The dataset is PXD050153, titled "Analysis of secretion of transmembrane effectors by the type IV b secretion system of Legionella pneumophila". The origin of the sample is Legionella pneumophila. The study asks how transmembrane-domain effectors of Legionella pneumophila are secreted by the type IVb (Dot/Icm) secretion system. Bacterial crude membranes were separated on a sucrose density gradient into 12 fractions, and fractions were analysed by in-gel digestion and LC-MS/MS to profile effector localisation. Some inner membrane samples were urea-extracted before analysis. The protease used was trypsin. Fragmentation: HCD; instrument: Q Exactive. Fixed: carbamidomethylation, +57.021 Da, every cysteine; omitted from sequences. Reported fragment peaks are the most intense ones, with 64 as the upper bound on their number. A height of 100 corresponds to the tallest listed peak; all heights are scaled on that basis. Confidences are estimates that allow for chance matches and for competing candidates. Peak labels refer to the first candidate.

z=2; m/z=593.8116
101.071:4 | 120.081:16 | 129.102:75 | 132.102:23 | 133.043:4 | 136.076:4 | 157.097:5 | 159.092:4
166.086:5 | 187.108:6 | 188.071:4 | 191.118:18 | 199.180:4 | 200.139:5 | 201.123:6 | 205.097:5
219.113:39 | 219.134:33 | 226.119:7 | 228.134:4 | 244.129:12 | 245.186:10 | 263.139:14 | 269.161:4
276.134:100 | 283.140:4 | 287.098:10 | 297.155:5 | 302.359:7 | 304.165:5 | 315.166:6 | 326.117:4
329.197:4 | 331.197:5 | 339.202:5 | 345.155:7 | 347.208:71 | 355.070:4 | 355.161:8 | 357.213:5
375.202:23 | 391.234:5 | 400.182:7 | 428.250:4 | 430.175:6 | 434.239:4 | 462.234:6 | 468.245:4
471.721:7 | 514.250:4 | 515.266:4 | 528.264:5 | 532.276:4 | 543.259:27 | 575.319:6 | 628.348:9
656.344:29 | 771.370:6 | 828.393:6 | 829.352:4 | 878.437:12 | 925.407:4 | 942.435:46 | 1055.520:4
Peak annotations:
942.44,b9+
656.34,b6+
543.26,b5+
132.10,y1+
878.44,b9-CH4SO+
245.19,y2+
287.10,internal DGN
628.35,a6+
400.18,internal IDGN
828.39,b8+
771.37,b7+
430.18,internal PQGM(+15.99)
339.20,b3+
283.14,internal PQG
101.07,immonium Q
515.27,a5+
1055.52,b10+
925.41,b9-NH3+
514.25,y5-NH3+
Suggested sequence: LPQGM(+15.99)IDGNLL, 99%
Modified residues: oxidation on M5 | Elemental formula: C51H87N13O17S | Theoretical neutral mass: 1185.6064 Da | Share of listed intensity explained: 28% | Bond coverage: 7 of 10 | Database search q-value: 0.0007 | Observed mass: 1185.609 Da | Peptide ends: one end was not made by the enzyme | Order taken from the database: L1-Q3, G4-M5